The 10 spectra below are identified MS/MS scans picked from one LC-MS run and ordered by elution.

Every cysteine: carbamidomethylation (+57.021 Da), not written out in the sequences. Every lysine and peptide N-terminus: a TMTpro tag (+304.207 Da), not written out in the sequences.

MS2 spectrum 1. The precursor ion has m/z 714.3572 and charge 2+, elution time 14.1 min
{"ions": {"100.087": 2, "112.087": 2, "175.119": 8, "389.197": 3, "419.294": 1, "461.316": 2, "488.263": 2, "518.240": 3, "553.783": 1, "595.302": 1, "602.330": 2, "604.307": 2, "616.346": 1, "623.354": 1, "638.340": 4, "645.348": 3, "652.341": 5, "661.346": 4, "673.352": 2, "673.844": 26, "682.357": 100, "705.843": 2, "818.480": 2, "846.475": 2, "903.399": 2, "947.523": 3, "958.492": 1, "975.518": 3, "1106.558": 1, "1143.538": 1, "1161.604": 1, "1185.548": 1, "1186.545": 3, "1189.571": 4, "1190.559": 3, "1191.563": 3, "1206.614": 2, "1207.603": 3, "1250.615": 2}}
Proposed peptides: {"RQQEEMM[Oxidation]R": 0.90}
Peaks accounted for:
112.087: imm. R-17
175.119: y1
389.197: y3-64
461.316: b1
488.263: b5^2
518.240: y4-64
553.783: b6^2
682.357: precursor-64^2
705.843: precursor-17^2
818.480: a4
846.475: b4
903.399: y7-64
947.523: a5
958.492: b5-17
975.518: b5
1106.558: b6

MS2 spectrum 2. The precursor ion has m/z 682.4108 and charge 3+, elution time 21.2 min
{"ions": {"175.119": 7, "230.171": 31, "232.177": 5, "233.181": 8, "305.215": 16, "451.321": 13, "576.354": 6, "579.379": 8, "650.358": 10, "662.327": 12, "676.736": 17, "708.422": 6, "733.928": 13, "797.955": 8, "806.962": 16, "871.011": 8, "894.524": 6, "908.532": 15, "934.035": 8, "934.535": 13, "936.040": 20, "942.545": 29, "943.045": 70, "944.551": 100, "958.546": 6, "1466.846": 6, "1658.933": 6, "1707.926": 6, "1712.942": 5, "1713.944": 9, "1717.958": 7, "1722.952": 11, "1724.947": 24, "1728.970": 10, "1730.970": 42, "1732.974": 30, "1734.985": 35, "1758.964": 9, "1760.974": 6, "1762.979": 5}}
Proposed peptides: {"KREESVEQK": 0.90}
Peaks accounted for:
305.215: tag ion
451.321: y1
576.354: b4^2
579.379: y2
676.736: precursor-17^3
708.422: y3
733.928: b7^2
797.955: b8^2
894.524: y5
1466.846: b7

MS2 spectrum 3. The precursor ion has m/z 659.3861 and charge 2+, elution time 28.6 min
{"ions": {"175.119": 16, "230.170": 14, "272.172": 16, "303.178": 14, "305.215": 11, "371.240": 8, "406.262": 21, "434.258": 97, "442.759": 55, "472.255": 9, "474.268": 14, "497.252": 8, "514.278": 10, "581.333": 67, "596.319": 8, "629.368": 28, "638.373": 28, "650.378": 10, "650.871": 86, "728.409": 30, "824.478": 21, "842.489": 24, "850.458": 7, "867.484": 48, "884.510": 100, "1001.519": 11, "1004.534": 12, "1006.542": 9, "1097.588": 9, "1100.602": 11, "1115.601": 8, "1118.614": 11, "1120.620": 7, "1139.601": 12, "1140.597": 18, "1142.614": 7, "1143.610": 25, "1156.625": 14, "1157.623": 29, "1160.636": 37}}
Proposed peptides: {"EPPYRVPR": 0.95}
Peaks accounted for:
175.119: y1
272.172: y2
305.215: tag ion
371.240: y3
406.262: a1
434.258: b1
442.759: y7^2
474.268: b5^2
514.278: int. PPYR
650.378: precursor-18^2
650.871: precursor-17^2
867.484: y7-17
884.510: y7

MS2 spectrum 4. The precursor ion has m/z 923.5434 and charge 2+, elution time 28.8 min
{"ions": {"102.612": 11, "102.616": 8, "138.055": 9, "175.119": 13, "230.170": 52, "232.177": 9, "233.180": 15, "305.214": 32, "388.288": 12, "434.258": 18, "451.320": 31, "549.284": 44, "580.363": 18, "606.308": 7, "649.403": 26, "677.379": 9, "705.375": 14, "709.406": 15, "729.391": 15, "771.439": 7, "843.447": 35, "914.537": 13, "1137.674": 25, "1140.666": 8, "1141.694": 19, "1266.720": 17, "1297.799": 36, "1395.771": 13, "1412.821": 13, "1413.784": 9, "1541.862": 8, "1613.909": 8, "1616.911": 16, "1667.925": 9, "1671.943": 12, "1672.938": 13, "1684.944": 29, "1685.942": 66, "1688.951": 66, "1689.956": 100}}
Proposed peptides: {"EDGVKEEK": 0.99}
Peaks accounted for:
305.214: tag ion
434.258: b1
451.320: y1
549.284: b2
580.363: y2
606.308: b3
649.403: y6^2
677.379: a4
705.375: b4
709.406: y3
914.537: precursor-18^2
1137.674: b5
1266.720: b6
1297.799: y6
1395.771: b7
1412.821: y7

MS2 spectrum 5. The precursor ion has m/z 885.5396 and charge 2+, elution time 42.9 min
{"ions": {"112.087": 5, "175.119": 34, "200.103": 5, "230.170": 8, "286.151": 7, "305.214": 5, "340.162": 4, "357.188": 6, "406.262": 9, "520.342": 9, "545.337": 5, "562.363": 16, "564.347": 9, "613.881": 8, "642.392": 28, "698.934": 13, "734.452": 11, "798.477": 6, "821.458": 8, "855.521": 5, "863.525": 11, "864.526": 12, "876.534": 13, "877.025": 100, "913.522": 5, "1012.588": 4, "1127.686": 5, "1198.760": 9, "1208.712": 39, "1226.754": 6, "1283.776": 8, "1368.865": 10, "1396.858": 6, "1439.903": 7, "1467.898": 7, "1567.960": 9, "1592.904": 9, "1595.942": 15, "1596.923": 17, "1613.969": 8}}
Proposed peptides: {"TRPVVAAGAVGLAQR": 0.99}
Peaks accounted for:
112.087: imm. R-17
175.119: y1
200.103: int. AQ
286.151: y2-17
305.214: tag ion
357.188: y3-17
406.262: b1
545.337: b2-17
562.363: b2
564.347: b9^2
613.881: b10^2
642.392: b11^2
698.934: b12^2
734.452: b13^2
798.477: b14^2
876.534: precursor-18^2
877.025: precursor-17^2
913.522: y10
1012.588: y11
1127.686: b9
1198.760: a10
1208.712: y13
1226.754: b10
1283.776: b11
1368.865: a12
1396.858: b12
1439.903: a13
1467.898: b13
1567.960: a14
1595.942: b14

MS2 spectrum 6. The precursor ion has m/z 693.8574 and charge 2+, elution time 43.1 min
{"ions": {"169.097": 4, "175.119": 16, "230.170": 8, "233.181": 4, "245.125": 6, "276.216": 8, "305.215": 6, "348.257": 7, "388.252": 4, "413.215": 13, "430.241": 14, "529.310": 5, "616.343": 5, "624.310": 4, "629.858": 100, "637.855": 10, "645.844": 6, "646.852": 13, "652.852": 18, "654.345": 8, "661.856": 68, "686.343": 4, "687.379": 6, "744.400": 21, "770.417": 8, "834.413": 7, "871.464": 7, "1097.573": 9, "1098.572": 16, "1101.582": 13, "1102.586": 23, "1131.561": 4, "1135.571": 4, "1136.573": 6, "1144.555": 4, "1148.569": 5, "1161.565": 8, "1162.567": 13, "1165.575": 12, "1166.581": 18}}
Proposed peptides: {"M[Oxidation]TM[Oxidation]ASVPASR": 0.90}
Peaks accounted for:
175.119: y1
245.125: y2-17
305.215: tag ion
413.215: y4-17
430.241: y4
529.310: y5
616.343: y6
661.856: precursor-64^2
687.379: y7
770.417: y8-64
834.413: y8
871.464: y9-64

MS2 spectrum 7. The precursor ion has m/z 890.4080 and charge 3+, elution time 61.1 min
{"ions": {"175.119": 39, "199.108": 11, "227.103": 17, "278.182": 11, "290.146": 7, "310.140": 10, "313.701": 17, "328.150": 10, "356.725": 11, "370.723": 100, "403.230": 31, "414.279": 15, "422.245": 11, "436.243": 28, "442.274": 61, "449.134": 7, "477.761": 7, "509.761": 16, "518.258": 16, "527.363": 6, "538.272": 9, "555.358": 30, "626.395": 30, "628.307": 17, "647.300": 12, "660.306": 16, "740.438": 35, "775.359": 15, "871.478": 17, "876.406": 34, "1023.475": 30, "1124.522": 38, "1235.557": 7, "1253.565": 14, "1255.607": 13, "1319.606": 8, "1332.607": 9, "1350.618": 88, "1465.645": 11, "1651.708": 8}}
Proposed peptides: {"HLANMM[Oxidation]GEDPETFTQEDIDR": 0.99}
Peaks accounted for:
175.119: y1
199.108: int. PE-28
227.103: int. PE
278.182: b2^2
290.146: y2
310.140: int. PET-18
313.701: b3^2
328.150: int. PET
370.723: b4^2
403.230: y3
414.279: a1
436.243: b5^2
442.274: b1
449.134: int. M[Oxidation]GED
509.761: b6^2
518.258: y4
527.363: a2
538.272: b7^2
555.358: b2
626.395: b3
647.300: y5
660.306: b9^2
740.438: b4
775.359: y6
871.478: b5
876.406: y7
1023.475: y8
1124.522: y9
1235.557: y10-18
1253.565: y10
1255.607: b9-64
1319.606: b9
1332.607: y11-18
1350.618: y11
1465.645: y12
1651.708: y14

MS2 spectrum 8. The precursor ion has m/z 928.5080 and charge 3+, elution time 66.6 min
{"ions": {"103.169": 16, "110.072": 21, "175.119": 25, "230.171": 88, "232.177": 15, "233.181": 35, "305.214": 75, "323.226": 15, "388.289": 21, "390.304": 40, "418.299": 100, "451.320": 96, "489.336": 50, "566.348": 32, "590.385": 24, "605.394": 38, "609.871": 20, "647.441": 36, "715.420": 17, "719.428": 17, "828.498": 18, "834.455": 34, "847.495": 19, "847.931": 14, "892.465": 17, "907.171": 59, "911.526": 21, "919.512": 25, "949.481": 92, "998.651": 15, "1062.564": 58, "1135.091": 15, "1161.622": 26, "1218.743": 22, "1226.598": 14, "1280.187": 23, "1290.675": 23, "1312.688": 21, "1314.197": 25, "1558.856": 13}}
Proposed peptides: {"IATEDDLVEM[Oxidation]QGYKDK": 0.99}
Peaks accounted for:
305.214: tag ion
390.304: a1
418.299: b1
451.320: y1
489.336: b2
566.348: y2
590.385: b3
609.871: y5^2
719.428: b4
834.455: b5
907.171: precursor-64^3
949.481: b6
998.651: y3
1062.564: b7
1218.743: y5
1290.675: b9

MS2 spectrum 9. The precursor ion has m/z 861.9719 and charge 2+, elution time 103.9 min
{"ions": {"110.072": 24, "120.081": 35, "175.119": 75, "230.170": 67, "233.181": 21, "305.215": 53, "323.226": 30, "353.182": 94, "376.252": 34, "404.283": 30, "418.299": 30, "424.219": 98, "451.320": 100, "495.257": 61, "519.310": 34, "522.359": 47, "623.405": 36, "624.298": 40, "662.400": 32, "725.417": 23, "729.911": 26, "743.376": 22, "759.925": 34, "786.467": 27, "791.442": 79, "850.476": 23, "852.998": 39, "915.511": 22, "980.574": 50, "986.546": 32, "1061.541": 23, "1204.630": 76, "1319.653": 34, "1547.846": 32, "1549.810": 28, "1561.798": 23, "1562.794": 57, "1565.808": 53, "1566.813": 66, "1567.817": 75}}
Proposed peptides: {"VDALNDEINFLR": 0.90}
Peaks accounted for:
120.081: imm. F
175.119: y1
305.215: tag ion
404.283: b1
519.310: b2
662.400: y5
791.442: y6
1061.541: b7
1204.630: y10
1319.653: y11

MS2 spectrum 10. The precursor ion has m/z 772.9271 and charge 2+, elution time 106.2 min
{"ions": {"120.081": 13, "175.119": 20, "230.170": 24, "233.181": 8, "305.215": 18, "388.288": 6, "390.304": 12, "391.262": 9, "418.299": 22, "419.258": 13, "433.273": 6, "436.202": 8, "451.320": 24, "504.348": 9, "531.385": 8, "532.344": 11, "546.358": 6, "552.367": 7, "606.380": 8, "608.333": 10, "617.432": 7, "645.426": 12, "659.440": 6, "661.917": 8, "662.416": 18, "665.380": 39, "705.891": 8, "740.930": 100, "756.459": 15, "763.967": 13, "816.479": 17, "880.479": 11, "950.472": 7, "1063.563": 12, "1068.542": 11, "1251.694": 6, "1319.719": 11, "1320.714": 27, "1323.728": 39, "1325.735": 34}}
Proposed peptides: {"LLM[Oxidation]SDIVFMR": 0.90}
Peaks accounted for:
120.081: imm. F
175.119: y1
305.215: tag ion
390.304: a1
418.299: b1
436.202: y3-17
531.385: b2
665.380: y5
740.930: precursor-64^2
816.479: b5-64
880.479: b5
950.472: y8-64
1063.563: y9-64

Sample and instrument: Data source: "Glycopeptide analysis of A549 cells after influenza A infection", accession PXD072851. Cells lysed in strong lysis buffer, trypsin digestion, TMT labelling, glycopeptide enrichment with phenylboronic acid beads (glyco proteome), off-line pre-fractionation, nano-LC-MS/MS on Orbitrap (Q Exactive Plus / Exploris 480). The sample: organism: Homo sapiens; influenza A virus; strain: A549; material: cells; fraction: F14. Peptides were produced with trypsin as the protease. Fragmentation = HCD.